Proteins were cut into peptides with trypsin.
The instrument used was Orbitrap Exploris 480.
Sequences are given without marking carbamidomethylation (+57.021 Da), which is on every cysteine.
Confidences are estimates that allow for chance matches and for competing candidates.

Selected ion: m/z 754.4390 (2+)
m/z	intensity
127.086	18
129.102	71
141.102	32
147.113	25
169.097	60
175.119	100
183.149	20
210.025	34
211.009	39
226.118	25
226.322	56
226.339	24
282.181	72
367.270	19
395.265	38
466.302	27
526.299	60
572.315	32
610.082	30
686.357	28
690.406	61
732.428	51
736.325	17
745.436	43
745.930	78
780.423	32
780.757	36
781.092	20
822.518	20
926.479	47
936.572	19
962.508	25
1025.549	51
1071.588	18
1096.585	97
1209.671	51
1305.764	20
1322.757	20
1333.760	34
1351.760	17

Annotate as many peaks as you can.
175.119 = y(1) +R; 572.315 = y(5); 686.357 = y(6) +N; 169.097 = b(2) +AP; 282.181 = b(3) +I; 395.265 = b(4) +I; 466.302 = b(5) +A; 822.518 = b(8) +VTR; 1333.760 = b(13); 926.479 = y(8)-NH3; 1025.549 = y(9)-NH3; 1096.585 = y(10)-NH3; 1209.671 = y(11)-NH3; 1322.757 = y(12)-NH3; 141.102 = a(2); 367.270 = a(4); 1305.764 = a(13); 745.436 = p-H2O²⁺; 745.930 = p-NH3²⁺; 226.118 = int. PQ

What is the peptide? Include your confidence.
APIIAVTRNPQTAR
How sure: 99%

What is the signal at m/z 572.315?
m/z 572.315 is due to y(5), that is, the last 5 residues (PQTAR), charge 1+.

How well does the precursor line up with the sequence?
By calculation the m/z is 754.4388, which means an error of +0.3 ppm.